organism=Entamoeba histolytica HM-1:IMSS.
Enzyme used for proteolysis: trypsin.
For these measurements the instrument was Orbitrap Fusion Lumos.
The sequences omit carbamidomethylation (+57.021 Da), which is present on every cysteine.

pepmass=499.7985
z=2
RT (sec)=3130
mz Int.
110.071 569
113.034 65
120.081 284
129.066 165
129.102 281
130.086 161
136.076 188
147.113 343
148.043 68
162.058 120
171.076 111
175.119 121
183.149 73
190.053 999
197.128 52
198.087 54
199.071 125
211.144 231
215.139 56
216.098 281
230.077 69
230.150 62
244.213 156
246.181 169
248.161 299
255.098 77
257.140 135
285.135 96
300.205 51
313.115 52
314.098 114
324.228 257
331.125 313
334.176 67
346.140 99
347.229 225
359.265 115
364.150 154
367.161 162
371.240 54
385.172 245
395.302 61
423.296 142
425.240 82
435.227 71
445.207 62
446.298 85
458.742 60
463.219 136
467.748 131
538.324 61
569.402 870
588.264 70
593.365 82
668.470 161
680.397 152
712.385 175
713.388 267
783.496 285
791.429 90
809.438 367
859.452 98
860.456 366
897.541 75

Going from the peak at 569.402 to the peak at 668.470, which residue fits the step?
A difference of 99.068 is observed; it matches valine (V), residue mass 99.068.

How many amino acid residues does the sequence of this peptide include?
A total of 9 residues.

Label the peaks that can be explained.
y5: 569.402
y1: 147.113
b3: 331.125
y7: 783.496
y1-H2O: 129.102
b2: 216.098
int. PLI: 324.228
y2: 246.181
y6: 668.470
y1-NH3: 130.086
int. VPLI: 423.296
b2-NH3: 199.071
y3: 359.265
b3-NH3: 314.098
int. DVPL: 425.240
y8: 897.541
b2-H2O: 198.087
b3-H2O: 313.115

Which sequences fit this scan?
TNDVPLIVK [0.99]

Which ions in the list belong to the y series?
y1, y2, y3, y5, y6, y7 and y8.

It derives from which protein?
Lysine--tRNA ligase (EHI_047810, C4M7X2), residues 744 to 752 (shared; other genes: 2).